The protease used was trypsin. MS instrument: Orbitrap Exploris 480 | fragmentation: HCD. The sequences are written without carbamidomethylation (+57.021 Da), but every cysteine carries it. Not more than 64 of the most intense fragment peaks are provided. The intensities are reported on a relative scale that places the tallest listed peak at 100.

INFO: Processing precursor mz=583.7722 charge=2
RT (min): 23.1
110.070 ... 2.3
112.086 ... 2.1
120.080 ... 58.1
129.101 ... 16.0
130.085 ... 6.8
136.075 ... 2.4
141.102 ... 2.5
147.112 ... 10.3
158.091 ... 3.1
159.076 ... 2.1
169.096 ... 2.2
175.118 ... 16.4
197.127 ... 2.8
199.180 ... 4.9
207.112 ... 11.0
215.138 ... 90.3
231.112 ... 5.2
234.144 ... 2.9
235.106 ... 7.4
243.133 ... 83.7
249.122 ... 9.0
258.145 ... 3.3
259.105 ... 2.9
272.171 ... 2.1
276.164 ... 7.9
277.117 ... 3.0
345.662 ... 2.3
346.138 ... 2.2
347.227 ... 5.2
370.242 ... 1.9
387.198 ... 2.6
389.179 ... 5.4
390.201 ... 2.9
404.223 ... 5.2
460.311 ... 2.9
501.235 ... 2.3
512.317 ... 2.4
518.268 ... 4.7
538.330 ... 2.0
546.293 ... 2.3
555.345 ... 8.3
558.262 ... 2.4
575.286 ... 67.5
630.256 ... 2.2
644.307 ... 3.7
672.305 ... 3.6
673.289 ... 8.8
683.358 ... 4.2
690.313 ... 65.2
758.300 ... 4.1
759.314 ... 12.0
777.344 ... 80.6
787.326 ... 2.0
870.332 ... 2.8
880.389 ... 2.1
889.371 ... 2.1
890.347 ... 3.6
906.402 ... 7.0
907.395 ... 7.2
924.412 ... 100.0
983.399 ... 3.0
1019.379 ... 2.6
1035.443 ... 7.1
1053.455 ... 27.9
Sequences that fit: {"IEFSN(+0.98)GNQTR": "99%"}
Elemental formula: C48H75N15O19 | Precursor mass error: -5.6 ppm | Explained intensity: 83% | Observed mass: 1165.530 Da | Order not shown by the fragments: none
Peak identities: 112.086 [Imm-R-NH3] | 120.080 [Imm-F] | 158.091 [y1-NH3] | 175.118 [y1] | 207.112 [int(FS-CO)] | 215.138 [a2] | 235.106 [int(FS)] | 243.133 [b2] | 249.122 [int(EF-CO)] | 259.105 [int(EF-H2O)] | 276.164 [y2] | 277.117 [int(EF)] | 345.662 [y6++] | 387.198 [y3-NH3] | 389.179 [y7++] | 390.201 [b3] | 404.223 [y3] | 501.235 [y4-NH3] | 518.268 [y4] | 558.262 [y5-NH3] | 575.286 [y5] | 672.305 [y6-H2O] | 673.289 [y6-NH3] | 690.313 [y6] | 777.344 [y7] | 906.402 [y8-H2O] | 924.412 [y8] | 1035.443 [y9-H2O] | 1053.455 [y9]